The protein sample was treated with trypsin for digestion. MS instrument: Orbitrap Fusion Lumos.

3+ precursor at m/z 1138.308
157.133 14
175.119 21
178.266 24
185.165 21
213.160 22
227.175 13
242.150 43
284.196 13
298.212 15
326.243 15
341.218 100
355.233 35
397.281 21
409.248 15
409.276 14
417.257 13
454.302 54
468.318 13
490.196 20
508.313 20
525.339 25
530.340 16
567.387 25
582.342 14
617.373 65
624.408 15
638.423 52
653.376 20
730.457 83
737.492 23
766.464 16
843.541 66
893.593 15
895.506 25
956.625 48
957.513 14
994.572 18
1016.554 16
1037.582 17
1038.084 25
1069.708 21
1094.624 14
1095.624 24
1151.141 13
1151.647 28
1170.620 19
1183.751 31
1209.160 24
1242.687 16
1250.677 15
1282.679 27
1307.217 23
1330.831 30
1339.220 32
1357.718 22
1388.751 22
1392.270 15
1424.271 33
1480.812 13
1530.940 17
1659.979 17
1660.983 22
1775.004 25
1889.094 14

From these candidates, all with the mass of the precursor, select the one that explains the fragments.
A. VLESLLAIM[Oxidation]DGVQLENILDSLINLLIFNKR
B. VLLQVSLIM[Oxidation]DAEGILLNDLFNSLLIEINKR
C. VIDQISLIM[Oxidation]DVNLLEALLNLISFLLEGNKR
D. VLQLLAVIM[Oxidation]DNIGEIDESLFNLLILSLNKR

D: VLQLLAVIM[Oxidation]DNIGEIDESLFNLLILSLNKR. Ion types: b and y; matched: 4 for A, 6 for B, 4 for C and 21 for D.

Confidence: 99%
Annotation: 175.119 -> y1; 417.257 -> y3; 530.340 -> y4; 617.373 -> y5; 730.457 -> y6; 843.541 -> y7; 956.625 -> y8; 1069.708 -> y9; 1183.751 -> y10; 1330.831 -> y11; 1530.940 -> y13; 1659.979 -> y14; 1775.004 -> y15; 1037.582 -> y18++; 1151.141 -> y20++; 213.160 -> b2; 341.218 -> b3; 454.302 -> b4; 567.387 -> b5; 638.423 -> b6; 737.492 -> b7; 1094.624 -> b10-H2O; 185.165 -> a2; 227.175 -> int. LL; 242.150 -> int. LQ; 284.196 -> int. LAV; 298.212 -> int. LLA; 355.233 -> int. LQL; 397.281 -> int. LLAV; 468.318 -> int. LQLL; 490.196 -> int. IM[Oxidation]DN; 1038.084 -> y18++ M+1; 1151.647 -> y20++ M+1; 1660.983 -> y14 M+1